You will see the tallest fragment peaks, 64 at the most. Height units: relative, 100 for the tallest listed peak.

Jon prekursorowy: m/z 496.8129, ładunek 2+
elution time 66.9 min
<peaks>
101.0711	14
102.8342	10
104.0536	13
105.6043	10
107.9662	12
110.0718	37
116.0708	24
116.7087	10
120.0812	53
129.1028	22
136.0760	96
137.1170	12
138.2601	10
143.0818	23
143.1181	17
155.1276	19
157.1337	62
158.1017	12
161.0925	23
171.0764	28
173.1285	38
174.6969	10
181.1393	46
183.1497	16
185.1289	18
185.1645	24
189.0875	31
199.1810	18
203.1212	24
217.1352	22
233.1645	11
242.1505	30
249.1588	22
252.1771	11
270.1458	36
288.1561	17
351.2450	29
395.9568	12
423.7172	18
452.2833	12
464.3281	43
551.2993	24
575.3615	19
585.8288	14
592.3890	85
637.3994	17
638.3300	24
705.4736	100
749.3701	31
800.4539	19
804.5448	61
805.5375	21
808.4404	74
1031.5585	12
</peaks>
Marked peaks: 181.1393 is y1+ +R(+6.02) | 351.2450 is y3+ +GI | 464.3281 is y4+ +L | 592.3890 is y5+ +Q | 705.4736 is y6+ +L | 804.5448 is y7+ +V | 189.0875 is b2+ +ST | 288.1561 is b3+ +V | 575.3615 is y5-NH3+ | 171.0764 is b2-H2O+ | 270.1458 is b3-H2O+ | 161.0925 is a2+ | 101.0711 is imm Q
Possible identities:
#1 STVLQLGIR(+6.02) (99%)
Calculated monoisotopic mass: 991.6122 Da
Mass error: -0.9 ppm
Matched intensity: 36%
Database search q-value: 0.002
Protein match: Serine/threonine-protein kinase VRK2 (VRK2, Q86Y07)

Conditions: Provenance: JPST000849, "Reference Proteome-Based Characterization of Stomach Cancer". Organism(s): Homo sapiens. The sample: strain: SNU-1; material: cells; health: stomach cancer; fraction: fraction 7. The digestion used trypsin. Instrument used: Q Exactive. Fragmentation used: HCD.